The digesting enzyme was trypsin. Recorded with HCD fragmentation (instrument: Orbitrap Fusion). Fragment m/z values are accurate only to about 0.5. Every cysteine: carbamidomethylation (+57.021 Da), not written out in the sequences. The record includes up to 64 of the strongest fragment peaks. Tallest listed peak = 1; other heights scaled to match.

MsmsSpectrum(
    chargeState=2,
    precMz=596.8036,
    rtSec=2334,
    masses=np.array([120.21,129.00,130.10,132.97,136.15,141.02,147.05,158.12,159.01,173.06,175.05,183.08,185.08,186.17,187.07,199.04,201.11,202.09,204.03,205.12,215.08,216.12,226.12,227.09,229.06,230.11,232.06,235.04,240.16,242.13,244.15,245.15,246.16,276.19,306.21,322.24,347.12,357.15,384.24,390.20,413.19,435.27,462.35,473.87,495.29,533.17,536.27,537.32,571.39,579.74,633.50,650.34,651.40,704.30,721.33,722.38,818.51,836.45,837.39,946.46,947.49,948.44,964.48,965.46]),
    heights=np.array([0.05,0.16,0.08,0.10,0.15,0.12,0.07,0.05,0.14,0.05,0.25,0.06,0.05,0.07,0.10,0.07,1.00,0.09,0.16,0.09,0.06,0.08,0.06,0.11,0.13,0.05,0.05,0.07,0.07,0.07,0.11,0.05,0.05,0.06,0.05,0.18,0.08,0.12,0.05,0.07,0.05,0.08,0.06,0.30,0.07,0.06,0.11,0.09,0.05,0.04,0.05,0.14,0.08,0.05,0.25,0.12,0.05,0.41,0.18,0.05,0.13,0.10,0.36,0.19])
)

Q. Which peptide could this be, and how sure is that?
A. DIQDANTIFR - 99%

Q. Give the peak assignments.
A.
y1-17	158.12
y1	175.05
a2	201.11
b2	229.06
y2	322.24
b3	357.15
y3	435.27
y8-18^2	473.87
y4	536.27
y5	650.34
y6-17	704.30
y6	721.33
y6 13C	722.38
y7	836.45
y7 13C	837.39
y8-18	946.46
y8-17	947.49
y8-17 13C	948.44
y8	964.48
y8 13C	965.46

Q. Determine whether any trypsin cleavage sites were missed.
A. Missed cleavages: none.